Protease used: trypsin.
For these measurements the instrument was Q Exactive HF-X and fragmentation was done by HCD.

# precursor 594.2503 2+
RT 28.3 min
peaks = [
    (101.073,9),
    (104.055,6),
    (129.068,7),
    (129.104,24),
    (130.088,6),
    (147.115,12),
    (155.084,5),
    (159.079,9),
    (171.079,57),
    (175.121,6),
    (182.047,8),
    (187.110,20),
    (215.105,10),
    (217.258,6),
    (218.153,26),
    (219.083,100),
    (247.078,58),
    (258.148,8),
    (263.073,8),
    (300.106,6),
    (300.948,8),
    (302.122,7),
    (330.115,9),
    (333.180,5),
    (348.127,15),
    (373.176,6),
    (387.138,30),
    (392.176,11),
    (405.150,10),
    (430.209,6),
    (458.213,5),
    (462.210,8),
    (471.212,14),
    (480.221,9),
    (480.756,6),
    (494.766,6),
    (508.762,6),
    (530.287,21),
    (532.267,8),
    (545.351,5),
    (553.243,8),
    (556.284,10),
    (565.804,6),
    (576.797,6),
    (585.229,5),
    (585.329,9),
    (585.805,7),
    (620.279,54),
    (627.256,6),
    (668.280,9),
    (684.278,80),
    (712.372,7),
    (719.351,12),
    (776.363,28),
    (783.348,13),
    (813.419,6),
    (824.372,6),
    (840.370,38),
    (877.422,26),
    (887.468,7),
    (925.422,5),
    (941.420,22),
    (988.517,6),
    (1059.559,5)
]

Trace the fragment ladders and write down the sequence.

The precursor sits at m/z 594.2503 with charge 2+, so the neutral mass is 1186.486 Da.

y series (read from the C-terminus; start 19.018, water plus a proton):
y1 147.115: +128.097 = K
y2 218.153: +71.038 = A
y3 333.180: +115.027 = D
y4 480.221: +147.041 = M(+15.99)
y5 627.256: +147.035 = M(+15.99)
y6 684.278: +57.022 = G
y7 783.348: +99.070 = V
y8 840.370: +57.022 = G
y9 941.420: +101.050 = T
End of the y ladder to MH+: 246.07 = a mass that would fit D + M

Stepping through the b ions from the N-terminus, beginning from a proton (1.007):
b2 247.078: +246.071 = a mass that would fit D + M
b3 348.127: +101.049 = T
b4 405.150: +57.023 = G

What the steps support is <246.071>TGVGM[Oxidation]M[Oxidation]DAK; they leave the rest open.

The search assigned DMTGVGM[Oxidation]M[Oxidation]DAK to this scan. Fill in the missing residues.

246.071: DM, 246.067 by calculation
Its calculated mass is 1186.467 Da, and the precursor gives 1186.486.

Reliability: secure
Fragment ions: immonium M = 104.055, y1-18 = 129.104, y1-17 = 130.088, y1 = 147.115, int(TG) = 159.079, y2 = 218.153, a2 = 219.083, b2 = 247.078, int(TGV) = 258.148, int(M[Oxidation]D) = 263.073, b3-18 = 330.115, y3 = 333.180, b3 = 348.127, b4-18 = 387.138, y7(2+) = 392.176, b4 = 405.150, y4-18 = 462.210, y9(2+) = 471.212, y4 = 480.221, y6-64 = 620.279, y5 = 627.256, y6 = 684.278, y7-64 = 719.351, y7 = 783.348, y8 = 840.370, y9-64 = 877.422, y9 = 941.420